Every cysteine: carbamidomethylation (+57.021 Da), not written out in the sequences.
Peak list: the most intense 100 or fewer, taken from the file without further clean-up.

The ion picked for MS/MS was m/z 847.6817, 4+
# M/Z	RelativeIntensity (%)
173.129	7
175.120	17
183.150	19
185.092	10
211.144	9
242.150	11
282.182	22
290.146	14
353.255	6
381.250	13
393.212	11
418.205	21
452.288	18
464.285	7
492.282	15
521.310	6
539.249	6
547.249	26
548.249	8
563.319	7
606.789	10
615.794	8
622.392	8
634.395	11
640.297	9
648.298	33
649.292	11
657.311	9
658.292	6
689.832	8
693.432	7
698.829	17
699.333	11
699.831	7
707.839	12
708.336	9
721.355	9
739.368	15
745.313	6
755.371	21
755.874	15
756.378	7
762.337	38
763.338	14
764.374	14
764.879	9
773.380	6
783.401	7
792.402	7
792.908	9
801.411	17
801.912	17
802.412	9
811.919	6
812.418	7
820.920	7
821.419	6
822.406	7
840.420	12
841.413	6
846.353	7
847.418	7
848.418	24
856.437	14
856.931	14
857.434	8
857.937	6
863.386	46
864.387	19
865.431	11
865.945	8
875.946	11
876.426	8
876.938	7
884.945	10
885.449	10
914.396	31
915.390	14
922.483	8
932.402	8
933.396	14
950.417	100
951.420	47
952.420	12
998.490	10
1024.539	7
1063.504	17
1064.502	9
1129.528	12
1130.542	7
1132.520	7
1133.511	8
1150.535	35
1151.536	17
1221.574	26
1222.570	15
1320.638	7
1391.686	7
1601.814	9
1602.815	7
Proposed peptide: GSGHSLTVTTGMTTTLLQPIAVASLSTNTEQDR
Estimated confidence: secure
Modified residues: none | Chemical formula: C141H239N41O53S | Monoisotopic mass: 3386.6988 Da | Matched intensity: 72% | Precursor neutral mass: 3386.698 Da | Order taken from the database: G1-T7, T10-G11, T14-L16, P19-I20
Ions assigned: y1 175.120, y2 290.146, y3 418.205, y4 547.249, y5 648.298, y6 762.337, y7 863.386, y8 950.417, y9 1063.504, y10 1150.535, y11 1221.574, y12 1320.638, y13 1391.686, y15 1601.814, y15^2 801.411, y16^2 865.431, b7 640.297, b8 739.368, b9 840.420, b11 998.490, b12 1129.528, b13^2 615.794, b16^2 773.380, y6-NH3 745.313, y8-H2O 932.402, y8-NH3 933.396, y10-H2O 1132.520, y10-NH3 1133.511, y15-H2O^2 792.402, y15-NH3^2 792.908, y16-H2O^2 856.437, b8-H2O 721.355, b9-H2O 822.406, b13-H2O^2 606.789, b14-H2O^2 657.311, b15-H2O^2 707.839, b16-H2O^2 764.374, b17-H2O^2 820.920, b18-H2O^2 884.945, internal PI-CO 183.150, internal PI 211.144, internal LQ 242.150, internal PIA 282.182, internal PIAV 381.250, internal LLQP 452.288, y4 isotope 548.249, b15-H2O^2 isotope 708.336, y6 isotope 763.338, b16-H2O^2 isotope 764.879, y15^2 isotope 801.912, y15^2 2nd isotope 802.412, b17-H2O^2 isotope 821.419, y16-H2O^2 isotope 856.931, y16-H2O^2 2nd isotope 857.434, y16-H2O^2 3rd isotope 857.937, y7 isotope 864.387, b18-H2O^2 isotope 885.449, y8 isotope 951.420, y8 2nd isotope 952.420, y9 isotope 1064.502, y10 isotope 1151.536, y11 isotope 1222.570, y15 isotope 1602.815

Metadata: Sample source (organism): Homo sapiens. Digestion was done with trypsin. Fragmentation = HCD.